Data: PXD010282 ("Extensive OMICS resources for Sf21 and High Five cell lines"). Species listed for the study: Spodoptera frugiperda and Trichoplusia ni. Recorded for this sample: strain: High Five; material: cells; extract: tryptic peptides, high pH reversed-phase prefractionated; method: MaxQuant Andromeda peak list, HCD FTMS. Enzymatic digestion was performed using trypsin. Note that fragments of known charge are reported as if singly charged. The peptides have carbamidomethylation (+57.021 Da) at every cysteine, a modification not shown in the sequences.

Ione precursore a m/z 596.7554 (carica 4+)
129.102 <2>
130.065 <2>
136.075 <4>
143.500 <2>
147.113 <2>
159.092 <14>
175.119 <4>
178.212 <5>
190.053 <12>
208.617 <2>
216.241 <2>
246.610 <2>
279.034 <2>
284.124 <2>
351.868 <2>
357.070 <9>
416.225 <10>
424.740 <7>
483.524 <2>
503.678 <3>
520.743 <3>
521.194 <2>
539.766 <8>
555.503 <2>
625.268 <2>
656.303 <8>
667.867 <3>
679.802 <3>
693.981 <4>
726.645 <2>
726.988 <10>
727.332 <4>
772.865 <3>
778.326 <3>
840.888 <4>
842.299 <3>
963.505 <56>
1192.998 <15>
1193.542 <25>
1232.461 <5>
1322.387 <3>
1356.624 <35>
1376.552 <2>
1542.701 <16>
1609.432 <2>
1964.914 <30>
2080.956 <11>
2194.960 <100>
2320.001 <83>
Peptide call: [Acetyl]-M[Oxidation]DDERHWYDDDRLYPSGR (secure, 99%)
Elemental formula: C101H142N30O36S; Theoretical neutral mass: 2382.9924 Da; Share of listed intensity explained: 61%; Cleavages seen: 11 of 17; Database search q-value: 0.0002; Source protein: Uncharacterized protein LOC113500044 (LOC113500044, A0A7E5W776); Position in protein: 1-18; Taxon: Trichoplusia ni; Measured neutral mass: 2382.992 Da
Interpreted peaks:
  136.08 imm(Y)
  159.09 imm(W)
  175.12 y1
  190.05 b1
  208.62 y4++
  416.23 y4
  424.74 y7++
  539.77 y9++
  693.98 y16+++
  842.30 b6
  963.51 y8
  1193.54 y10
  1356.62 y11
  1542.70 y12
  1964.91 y15
  2194.96 y17